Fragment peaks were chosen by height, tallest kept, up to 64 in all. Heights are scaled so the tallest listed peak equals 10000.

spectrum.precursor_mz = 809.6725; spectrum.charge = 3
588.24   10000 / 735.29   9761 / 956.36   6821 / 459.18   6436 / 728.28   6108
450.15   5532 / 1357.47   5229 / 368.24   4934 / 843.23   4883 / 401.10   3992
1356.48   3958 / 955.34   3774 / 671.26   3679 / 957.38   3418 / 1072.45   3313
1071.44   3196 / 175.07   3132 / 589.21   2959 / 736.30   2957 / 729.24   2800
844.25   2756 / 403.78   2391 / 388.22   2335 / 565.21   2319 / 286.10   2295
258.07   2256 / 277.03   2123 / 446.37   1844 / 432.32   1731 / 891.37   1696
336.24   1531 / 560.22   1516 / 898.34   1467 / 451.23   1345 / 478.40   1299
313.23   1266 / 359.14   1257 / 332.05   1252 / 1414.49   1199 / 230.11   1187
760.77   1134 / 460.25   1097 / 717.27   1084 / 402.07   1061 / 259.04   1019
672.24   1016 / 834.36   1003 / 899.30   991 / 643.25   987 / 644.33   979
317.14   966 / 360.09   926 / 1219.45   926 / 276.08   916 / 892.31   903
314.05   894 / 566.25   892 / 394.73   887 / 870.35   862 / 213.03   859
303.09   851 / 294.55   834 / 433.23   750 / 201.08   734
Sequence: (tmt)-SAAEM(ox)YGSS(ph)FDLDYDFQR [more likely than not]; or (tmt)-SAAEM(ox)YGS(ph)SFDLDYDFQR [less likely]
Too few site-determining ions to place the modification firmly.
Precursor neutral mass: 2425.996 Da
Annotation under the best match: y1+ = 175.07 | y2+ = 303.09 | y3+ = 450.15 | y4+ = 565.21 | y5+ = 728.28 | y6+ = 843.23 | y7+ = 956.36 | y8+ = 1071.44 | b1+ = 317.14 | b2+ = 388.22 | b3+ = 459.18 | b3++ = 230.11 | b4+ = 588.24 | b5+ = 735.29 | b5++ = 368.24 | b6+ = 898.34 | b7+ = 955.34 | b10+ = 1356.48 | y2-NH3+ = 286.10 | b5-H2O+ = 717.27 | a4+ = 560.22 | a6+ = 870.35 | y3+ M+1 = 451.23 | b3+ M+1 = 460.25 | y4+ M+1 = 566.25 | b4+ M+1 = 589.21 | y5+ M+1 = 729.24 | y6+ M+1 = 844.25 | b6+ M+1 = 899.30 | y7+ M+1 = 957.38

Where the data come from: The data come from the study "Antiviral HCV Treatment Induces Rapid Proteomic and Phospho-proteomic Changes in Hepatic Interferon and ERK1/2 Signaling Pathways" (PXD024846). The specimen is from Homo sapiens. Sample conditions: material: liver biopsy; clinical group: chronic hepatitis C virus infection; treatment: before and after direct-acting antiviral therapy mixed in TMT plex. MS instrument: Orbitrap Fusion. The fragment scans are low resolution (about ±0.5 m/z).